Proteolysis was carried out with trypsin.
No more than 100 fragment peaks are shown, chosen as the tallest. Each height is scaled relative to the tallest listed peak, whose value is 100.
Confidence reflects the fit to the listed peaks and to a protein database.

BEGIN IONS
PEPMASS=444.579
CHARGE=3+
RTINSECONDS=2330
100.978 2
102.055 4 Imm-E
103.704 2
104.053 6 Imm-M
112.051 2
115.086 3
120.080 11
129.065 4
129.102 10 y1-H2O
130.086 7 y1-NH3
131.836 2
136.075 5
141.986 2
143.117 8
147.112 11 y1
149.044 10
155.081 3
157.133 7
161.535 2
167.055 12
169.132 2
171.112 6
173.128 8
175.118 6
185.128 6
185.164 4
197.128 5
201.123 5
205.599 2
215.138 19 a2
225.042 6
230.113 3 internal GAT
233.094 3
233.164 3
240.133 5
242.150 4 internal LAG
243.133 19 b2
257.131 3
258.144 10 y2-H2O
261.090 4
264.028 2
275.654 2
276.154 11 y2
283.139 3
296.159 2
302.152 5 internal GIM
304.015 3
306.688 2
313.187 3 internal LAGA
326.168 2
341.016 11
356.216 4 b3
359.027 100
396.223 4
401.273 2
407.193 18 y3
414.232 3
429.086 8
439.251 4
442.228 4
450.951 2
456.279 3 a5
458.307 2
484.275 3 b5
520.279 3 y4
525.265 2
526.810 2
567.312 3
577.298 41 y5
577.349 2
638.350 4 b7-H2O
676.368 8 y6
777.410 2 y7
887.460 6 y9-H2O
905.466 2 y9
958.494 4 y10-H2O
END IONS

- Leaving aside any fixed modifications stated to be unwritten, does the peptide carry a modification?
  No, nothing to report.

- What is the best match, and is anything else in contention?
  {"LELAGATVGIMEK": "almost certain, 99%"}